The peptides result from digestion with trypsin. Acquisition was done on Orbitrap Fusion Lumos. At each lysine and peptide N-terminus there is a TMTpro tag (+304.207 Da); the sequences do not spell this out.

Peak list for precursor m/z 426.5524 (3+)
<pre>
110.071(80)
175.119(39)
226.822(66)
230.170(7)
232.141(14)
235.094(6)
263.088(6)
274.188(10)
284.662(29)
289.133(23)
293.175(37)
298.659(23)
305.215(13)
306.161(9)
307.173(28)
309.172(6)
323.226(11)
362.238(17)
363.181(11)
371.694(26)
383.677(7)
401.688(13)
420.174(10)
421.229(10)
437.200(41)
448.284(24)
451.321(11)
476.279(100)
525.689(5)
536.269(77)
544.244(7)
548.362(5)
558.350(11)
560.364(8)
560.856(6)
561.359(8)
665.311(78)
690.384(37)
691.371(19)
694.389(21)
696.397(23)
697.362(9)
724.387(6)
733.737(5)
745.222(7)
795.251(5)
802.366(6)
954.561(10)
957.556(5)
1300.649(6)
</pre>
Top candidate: GNHEVMMR (confident)
Elemental formula: C46[13C]7H89N15[15N]2O15S2
Precursor mass error: +1.0 ppm
Bond coverage: 7 of 7
Order not shown by the fragments: none
Peak annotations:
175.119 → y1 +R
306.161 → y2 +M
437.200 → y3 +M
536.269 → y4 +V
665.311 → y5 +E
802.366 → y6 +H
401.688 → y6++
362.238 → b1 +G
476.279 → b2 +N
307.173 → b3++ +H
371.694 → b4++ +E
421.229 → b5++ +V
289.133 → y2-NH3
420.174 → y3-NH3
298.659 → b3-NH3++
363.181 → b4-NH3++
448.284 → a2
235.094 → internal-MM-CO
263.088 → internal-MM
110.071 → imm. H
305.215 → intact tag